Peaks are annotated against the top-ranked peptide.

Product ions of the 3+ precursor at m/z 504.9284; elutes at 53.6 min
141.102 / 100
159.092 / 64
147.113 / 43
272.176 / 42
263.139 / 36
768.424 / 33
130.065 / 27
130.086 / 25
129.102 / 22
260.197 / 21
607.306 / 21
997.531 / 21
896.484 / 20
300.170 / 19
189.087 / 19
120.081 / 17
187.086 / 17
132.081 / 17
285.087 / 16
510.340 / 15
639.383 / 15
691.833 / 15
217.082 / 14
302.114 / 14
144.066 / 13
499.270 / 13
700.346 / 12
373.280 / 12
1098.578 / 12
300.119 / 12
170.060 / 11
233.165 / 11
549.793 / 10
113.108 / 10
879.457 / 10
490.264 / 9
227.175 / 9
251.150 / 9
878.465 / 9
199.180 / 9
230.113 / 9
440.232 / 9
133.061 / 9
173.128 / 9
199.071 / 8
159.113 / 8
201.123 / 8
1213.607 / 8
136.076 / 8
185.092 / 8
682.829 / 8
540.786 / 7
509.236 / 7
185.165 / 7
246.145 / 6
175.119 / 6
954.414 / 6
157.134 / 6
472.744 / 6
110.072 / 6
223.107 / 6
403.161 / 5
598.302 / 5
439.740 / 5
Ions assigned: y1 at 147.113 | y2 at 260.197 | y3 at 373.280 | y4 at 510.340 | y5 at 639.383 | y6 at 768.424 | y7 at 896.484 | y8 at 997.531 | y8++ at 499.270 | y9 at 1098.578 | y9++ at 549.793 | y10 at 1213.607 | y10++ at 607.306 | y11++ at 700.346 | b2 at 300.170 | y1-H2O at 129.102 | y1-NH3 at 130.086 | y7-H2O at 878.465 | y7-NH3 at 879.457 | y7-H2O++ at 439.740 | y7-NH3++ at 440.232 | y8-H2O++ at 490.264 | y9-H2O++ at 540.786 | y10-H2O++ at 598.302 | y11-NH3++ at 691.833 | a2 at 272.176 | int DT-CO at 189.087 | int DT-H2O at 199.071 | int LL-CO at 199.180 | int DT at 217.082 | int LL at 227.175 | int TQ at 230.113 | int HL at 251.150 | int WD at 302.114 | int WDT at 403.161 | int EEHL at 509.236 | imm(H) at 110.072 | imm(W) at 159.092
ID: IWDTTQEEHLLK
Assignment confidence: confident
Competing matches: none
Chemical formula: C68H105N17O22; Precursor mass error: +0.9 ppm; Protein match: WD repeat-containing protein 1 (PLOB_00015921, A0ABN8MT19); Protein positions: 79-90; Taxon: Porites lobata; Residues whose order the peaks leave open: none

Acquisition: The material is from Porites lobata. Sample details: material: coral fragment; extract: host S9 post-mitochondrial protein fraction, tryptic digest. Proteins were subjected to digestion with trypsin. Peptides were fragmented with HCD and the spectra were recorded on Q Exactive.